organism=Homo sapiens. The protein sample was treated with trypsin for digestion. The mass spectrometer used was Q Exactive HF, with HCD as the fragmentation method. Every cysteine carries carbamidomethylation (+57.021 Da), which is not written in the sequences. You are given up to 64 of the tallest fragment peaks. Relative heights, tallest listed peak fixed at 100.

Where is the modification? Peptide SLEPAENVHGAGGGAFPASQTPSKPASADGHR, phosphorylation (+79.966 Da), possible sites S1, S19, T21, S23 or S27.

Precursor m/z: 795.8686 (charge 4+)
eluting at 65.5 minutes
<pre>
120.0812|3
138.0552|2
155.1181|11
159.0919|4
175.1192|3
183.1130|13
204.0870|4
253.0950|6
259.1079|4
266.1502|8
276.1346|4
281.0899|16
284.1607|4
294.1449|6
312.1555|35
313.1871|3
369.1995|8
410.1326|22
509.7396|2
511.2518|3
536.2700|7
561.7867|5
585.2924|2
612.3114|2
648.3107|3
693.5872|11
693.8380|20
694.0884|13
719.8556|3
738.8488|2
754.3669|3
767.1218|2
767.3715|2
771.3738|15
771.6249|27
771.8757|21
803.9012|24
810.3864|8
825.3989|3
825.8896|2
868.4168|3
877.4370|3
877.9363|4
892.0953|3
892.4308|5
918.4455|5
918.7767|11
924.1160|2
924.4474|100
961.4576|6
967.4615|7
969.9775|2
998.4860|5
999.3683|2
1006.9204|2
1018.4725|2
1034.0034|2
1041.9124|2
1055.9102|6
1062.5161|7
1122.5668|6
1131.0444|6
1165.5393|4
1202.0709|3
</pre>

It is on S1, making the peptide S[Phospho]LEPAENVHGAGGGAFPASQTPSKPASADGHR. The assignment to S1 agrees with b3 at 410.1326, y16++ at 803.9012 and y29+++ at 924.4474, while the assignment to S19 does not. There is a fit between b3 at 410.1326, y16++ at 803.9012 and y29+++ at 924.4474 and S1, and none between b3 at 410.1326, y16++ at 803.9012 and y29+++ at 924.4474 and T21. With the modification on S1 there is a fit to b3 at 410.1326, y16++ at 803.9012 and y29+++ at 924.4474; with it on S23 there is not.

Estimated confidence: 99%
Peak annotations: 924.4474 -> y29+++, 312.1555 -> b3-H3PO4, 771.6249 -> p-H3PO4++++ isotope, 803.9012 -> y16++, 410.1326 -> b3, 771.8757 -> p-H3PO4++++ 2nd isotope, 693.8380 -> y29++++ isotope, 281.0899 -> b2, 771.3738 -> p-H3PO4++++, 183.1130 -> b2-H3PO4, 694.0884 -> y29++++ 2nd isotope, 693.5872 -> y29++++, 369.1995 -> y3, 810.3864 -> y8, 536.2700 -> y16+++, 1062.5161 -> y23++, 967.4615 -> y30+++, 961.4576 -> y20-NH3++, 253.0950 -> a2, 1122.5668 -> y11, 1131.0444 -> y24++, 892.4308 -> y28+++ isotope, 998.4860 -> y21++, 561.7867 -> y11++, 877.9363 -> y17++ isotope, 276.1346 -> int GAF, 120.0812 -> Imm-F, 868.4168 -> y27+++, 648.3107 -> int PAENVH, 892.0953 -> y28+++, 175.1192 -> y1, 313.1871 -> int PSK, 719.8556 -> y14++, 877.4370 -> y17++, 825.3989 -> y26+++, 754.3669 -> y24+++, 511.2518 -> int PAENV, 738.8488 -> b16-H3PO4++, 612.3114 -> y12++, 969.9775 -> y20++, 585.2924 -> y17+++, 1034.0034 -> y22++